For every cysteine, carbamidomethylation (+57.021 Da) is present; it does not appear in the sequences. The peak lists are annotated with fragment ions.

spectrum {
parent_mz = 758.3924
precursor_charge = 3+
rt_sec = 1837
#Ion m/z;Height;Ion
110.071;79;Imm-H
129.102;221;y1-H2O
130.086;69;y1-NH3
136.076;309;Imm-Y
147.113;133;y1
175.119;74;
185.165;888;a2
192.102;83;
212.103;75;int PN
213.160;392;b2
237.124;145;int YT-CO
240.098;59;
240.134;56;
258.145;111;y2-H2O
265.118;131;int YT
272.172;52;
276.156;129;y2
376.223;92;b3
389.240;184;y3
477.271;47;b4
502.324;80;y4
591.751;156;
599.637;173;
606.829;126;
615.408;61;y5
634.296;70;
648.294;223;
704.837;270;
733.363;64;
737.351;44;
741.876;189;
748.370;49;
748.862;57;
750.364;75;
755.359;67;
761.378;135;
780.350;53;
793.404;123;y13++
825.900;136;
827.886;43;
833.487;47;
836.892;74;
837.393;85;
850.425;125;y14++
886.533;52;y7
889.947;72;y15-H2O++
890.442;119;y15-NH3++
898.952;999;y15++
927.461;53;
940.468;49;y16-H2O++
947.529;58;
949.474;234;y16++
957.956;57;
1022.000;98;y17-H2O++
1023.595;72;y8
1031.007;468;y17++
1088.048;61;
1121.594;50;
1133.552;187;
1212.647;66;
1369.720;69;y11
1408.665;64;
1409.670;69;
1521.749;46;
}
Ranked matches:
1. VIYTPNSECSVHRDIIIEK (99%)
PTMs: only the fixed ones; Chemical formula: C99H161N27O32S; Monoisotopic mass: 2272.1522 Da; Precursor mass error: +1.4 ppm; Intensity explained: 64%; Backbone bonds with an ion: 13 of 18; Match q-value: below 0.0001; Observed mass: 2272.155 Da; Order taken from the database: V1-I2, S7-E8, C9-V11, R13-D14

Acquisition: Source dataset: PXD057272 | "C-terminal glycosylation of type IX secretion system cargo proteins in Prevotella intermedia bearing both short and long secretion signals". organism=Prevotella intermedia ATCC 25611 = DSM 20706. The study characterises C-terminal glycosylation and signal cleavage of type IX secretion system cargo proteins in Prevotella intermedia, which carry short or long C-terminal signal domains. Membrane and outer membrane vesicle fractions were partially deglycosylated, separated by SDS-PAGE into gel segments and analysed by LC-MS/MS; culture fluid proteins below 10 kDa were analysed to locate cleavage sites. The sample: strain: ATCC 25611; medium: brain-heart infusion and tryptic soy broth with hemin, vitamin K and cysteine; time: 24 h growth. Proteins were cut into peptides with trypsin. Spectra from Orbitrap Fusion Lumos.